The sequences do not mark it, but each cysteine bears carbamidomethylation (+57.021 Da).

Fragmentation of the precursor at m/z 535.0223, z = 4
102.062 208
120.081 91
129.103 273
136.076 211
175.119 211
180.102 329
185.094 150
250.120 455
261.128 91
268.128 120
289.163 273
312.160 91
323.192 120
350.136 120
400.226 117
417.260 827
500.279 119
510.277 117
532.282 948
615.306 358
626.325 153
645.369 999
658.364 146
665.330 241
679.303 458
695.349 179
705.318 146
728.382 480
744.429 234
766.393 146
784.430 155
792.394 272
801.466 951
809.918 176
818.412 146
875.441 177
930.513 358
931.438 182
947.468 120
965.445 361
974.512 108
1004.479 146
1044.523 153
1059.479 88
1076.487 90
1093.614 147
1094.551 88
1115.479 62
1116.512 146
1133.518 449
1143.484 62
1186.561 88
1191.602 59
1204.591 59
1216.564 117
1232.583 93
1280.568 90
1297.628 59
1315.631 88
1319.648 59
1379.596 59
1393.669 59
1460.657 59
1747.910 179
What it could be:
1. IM(ox)EEIRQQYEGVIDKNR (99%)
Modifications: oxidation on M2 | Formula: C90H149N27O31S | Monoisotopic mass: 2136.0634 Da | Mass error: -1.5 ppm | Share of listed intensity explained: 45% | Protein: IF rod domain-containing protein (LOC109047310, A0A8C2BDE3) | Observed mass: 2136.060 Da | Residues whose order the peaks leave open: I1-M2, E4-Q8
Labelled peaks: y1 at 175.119; y2 at 289.163; y3 at 417.260; y4 at 532.282; y5 at 645.369; y5^2 at 323.192; y6 at 744.429; y7 at 801.466; y8 at 930.513; y14 at 1747.910; y15^3 at 626.325; b2 at 261.128; b8 at 1044.523; b11 at 1393.669; y3-NH3 at 400.226; y7-NH3 at 784.430; y10-NH3 at 1204.591; int YEG at 350.136; imm(Y) at 136.076

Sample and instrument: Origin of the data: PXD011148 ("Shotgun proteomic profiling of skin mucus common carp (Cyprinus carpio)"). Origin (species): Cyprinus carpio. Experimental condition: material: skin mucus; treatment: Ichthyophthirius multifiliis exposure by cohabitation; time: 1 day post-exposure; group: exposed 1 day. Digestion of the proteins employed trypsin. Recorded on TripleTOF 5600.